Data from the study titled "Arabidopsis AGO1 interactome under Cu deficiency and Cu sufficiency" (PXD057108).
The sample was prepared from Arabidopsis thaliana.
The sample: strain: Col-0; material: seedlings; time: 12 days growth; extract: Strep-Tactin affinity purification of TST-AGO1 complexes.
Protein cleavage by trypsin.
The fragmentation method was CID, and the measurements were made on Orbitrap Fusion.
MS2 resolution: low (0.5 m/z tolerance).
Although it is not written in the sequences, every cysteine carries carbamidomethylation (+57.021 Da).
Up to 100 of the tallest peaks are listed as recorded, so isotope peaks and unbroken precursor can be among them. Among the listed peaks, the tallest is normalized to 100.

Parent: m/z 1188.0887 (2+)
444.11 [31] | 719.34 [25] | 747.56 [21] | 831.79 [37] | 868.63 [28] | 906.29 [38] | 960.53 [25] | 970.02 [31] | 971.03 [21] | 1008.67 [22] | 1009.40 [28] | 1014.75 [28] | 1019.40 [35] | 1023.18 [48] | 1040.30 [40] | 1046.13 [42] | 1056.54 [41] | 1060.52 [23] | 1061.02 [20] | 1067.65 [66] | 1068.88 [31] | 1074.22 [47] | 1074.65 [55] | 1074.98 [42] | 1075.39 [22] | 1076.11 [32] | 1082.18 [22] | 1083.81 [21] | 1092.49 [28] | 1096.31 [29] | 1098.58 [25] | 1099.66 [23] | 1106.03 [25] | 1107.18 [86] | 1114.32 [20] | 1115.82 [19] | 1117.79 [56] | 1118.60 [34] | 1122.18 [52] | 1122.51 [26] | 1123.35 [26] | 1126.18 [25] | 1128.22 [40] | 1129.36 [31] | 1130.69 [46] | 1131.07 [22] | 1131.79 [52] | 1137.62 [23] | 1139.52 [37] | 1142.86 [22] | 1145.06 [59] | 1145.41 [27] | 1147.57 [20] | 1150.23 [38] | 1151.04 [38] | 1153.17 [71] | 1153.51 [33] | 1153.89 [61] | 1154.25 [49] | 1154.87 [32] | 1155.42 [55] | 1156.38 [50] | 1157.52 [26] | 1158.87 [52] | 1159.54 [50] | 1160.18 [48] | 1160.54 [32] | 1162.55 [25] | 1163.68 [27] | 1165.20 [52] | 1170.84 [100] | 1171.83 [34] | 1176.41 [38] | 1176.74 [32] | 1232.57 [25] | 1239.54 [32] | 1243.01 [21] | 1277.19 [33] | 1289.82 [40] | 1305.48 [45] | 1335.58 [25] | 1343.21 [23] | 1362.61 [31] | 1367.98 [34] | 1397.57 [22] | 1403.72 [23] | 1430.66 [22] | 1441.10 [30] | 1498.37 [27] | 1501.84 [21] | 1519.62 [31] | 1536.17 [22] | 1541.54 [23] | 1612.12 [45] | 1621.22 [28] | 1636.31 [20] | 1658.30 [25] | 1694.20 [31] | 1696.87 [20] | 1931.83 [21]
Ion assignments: 719.34 is y7; 1060.52 is y11; 1403.72 is y14 +VLM; 1931.83 is y19; 1067.65 is y21^2 +SD; 444.11 is b4
Likeliest peptide: KISDGDLQDVLMAAQAAADSAER (confidence 45%)
Observed mass: 2374.163 Da